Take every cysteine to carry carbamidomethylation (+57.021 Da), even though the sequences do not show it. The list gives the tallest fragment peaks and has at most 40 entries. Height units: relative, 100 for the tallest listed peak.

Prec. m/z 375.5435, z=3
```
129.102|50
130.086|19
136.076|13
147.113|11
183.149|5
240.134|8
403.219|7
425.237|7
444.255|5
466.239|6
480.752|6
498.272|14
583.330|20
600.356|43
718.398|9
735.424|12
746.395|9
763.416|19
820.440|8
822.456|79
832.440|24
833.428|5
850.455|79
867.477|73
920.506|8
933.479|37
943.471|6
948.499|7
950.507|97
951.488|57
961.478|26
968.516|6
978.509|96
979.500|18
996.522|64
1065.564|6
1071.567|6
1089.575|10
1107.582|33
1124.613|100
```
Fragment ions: 129.102 (y1-H2O), 130.086 (y1-NH3), 136.076 (imm(Y)), 147.113 (y1), 444.255 (b4), 480.752 (b8-H2O++), 583.330 (b5-NH3), 600.356 (b5), 735.424 (a6), 746.395 (b6-NH3), 763.416 (b6), 822.456 (a7), 832.440 (b7-H2O), 833.428 (b7-NH3), 850.455 (b7), 950.507 (y8-H2O), 951.488 (y8-NH3), 961.478 (b8-NH3), 968.516 (y8), 978.509 (b8), 1124.613 (precursor)
Likeliest peptide: RLSSRYSQK
How sure: 0.99
PTMs: none | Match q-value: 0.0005 | Source protein: Protein FAM216A (FAM216A, Q8WUB2) | Precursor neutral mass: 1123.609 Da

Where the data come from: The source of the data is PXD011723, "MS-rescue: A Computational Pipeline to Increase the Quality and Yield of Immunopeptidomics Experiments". Sample origin: Homo sapiens. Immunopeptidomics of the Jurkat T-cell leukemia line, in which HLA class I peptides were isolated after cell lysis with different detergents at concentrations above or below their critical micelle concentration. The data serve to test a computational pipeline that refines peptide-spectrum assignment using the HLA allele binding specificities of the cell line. Experimental condition: strain: Jurkat; material: cells; health: T-cell acute lymphoblastic leukemia; treatment: lysis with Triton X-100; dose: 0.113% (w/v); detergent concentration: high relative to critical micelle concentration; extract: HLA class I immunoprecipitation (W6/32); fraction: pooled odd fractions. The analysis was done without digesting the sample with a protease. Run on Orbitrap Fusion Lumos.